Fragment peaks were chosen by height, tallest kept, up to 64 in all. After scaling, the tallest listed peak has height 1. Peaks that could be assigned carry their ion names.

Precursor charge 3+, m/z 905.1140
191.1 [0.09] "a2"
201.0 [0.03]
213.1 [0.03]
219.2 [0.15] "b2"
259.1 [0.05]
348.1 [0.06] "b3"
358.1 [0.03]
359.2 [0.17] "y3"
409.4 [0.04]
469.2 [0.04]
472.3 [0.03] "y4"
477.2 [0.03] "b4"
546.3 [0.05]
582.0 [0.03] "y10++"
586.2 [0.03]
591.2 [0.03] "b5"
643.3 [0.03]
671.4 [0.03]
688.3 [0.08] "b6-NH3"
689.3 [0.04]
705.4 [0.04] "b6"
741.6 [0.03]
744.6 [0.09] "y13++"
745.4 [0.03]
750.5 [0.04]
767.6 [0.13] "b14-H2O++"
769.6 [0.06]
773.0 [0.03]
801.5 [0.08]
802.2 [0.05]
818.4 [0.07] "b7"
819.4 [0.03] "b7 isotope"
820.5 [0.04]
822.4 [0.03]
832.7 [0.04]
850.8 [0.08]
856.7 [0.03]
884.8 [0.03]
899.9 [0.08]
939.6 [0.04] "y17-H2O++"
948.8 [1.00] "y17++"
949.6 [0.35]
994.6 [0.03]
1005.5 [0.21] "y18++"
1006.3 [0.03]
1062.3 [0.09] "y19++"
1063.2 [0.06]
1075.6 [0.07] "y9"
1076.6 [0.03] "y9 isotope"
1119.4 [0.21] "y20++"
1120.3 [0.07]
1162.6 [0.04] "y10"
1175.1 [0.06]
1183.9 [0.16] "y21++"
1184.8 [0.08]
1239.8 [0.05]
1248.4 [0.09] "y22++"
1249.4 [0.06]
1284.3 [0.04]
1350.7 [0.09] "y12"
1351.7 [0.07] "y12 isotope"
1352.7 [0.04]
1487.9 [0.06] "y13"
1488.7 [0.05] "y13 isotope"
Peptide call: FAEENNIPVVIHGMSPTQYNLPDK - 99%
Precursor error: -0.6 ppm
Bonds covered: 12 of 23
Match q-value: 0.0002
Protein's organism: Ruminiclostridium cellulolyticum
Neutral mass: 2712.320 Da
Stretches of unproven order: F1-A2, P8-I11, G13-M14, P16-N20, P22-K24

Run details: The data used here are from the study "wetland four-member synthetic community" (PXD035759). Sample conditions: organism: Ruminiclostridium cellulolyticum + Desulfovibrio vulgaris + Methanospirillum hungatei + Methanosaeta concilii; strain: H10 + Hildenborough + JF-1 + GP6; material: cells (quad-culture cell pellet); medium: modified VM medium with 10 g/L cellulose. The digestion used trypsin. Instrument and fragmentation method: LTQ Orbitrap Elite, HCD. Fragments were measured at unit resolution, so match them within 0.5 m/z.